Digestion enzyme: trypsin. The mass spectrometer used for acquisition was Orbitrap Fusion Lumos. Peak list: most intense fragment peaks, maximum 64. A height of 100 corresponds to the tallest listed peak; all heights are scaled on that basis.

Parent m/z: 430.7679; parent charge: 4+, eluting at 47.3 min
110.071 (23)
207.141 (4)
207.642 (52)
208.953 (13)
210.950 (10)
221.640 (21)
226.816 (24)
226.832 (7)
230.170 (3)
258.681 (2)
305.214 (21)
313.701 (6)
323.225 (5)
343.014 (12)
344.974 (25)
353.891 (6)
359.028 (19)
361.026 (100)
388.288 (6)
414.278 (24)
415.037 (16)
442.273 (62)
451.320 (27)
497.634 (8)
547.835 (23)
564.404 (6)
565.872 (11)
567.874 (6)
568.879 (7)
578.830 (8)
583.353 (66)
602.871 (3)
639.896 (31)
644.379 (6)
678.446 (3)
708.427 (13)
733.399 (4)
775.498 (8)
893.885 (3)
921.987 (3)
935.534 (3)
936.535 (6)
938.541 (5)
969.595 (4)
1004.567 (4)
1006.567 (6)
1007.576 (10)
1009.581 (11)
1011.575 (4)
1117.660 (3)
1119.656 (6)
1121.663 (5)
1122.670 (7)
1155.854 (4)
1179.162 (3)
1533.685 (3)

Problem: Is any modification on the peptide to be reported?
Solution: Yes, the following: a TMTpro tag on the N-terminus and a TMTpro tag on K9.

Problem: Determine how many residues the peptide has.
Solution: Residue count: 9.

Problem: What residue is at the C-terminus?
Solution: It is lysine (K).

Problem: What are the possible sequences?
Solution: [TMTpro]-HLAYRPNLK[TMTpro], probability 99%

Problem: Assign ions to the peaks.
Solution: imm H at 110.07; b1^2 at 221.64; tag ion at 305.21; b3^2 at 313.70; a1 at 414.28; b1 at 442.27; y1 at 451.32; y6^2 at 547.84; y2 at 564.40; b7^2 at 578.83; y7^2 at 583.35; y8^2 at 639.90; y3 at 678.45; y4 at 775.50

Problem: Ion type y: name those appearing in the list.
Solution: y1, y2, y3, y4, y6, y7 and y8.

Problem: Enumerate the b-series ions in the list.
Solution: b1, b3 and b7.

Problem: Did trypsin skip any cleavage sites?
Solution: There are none.

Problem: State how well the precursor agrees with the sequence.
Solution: Compared with the calculated m/z (430.7683), the error amounts to -0.9 ppm.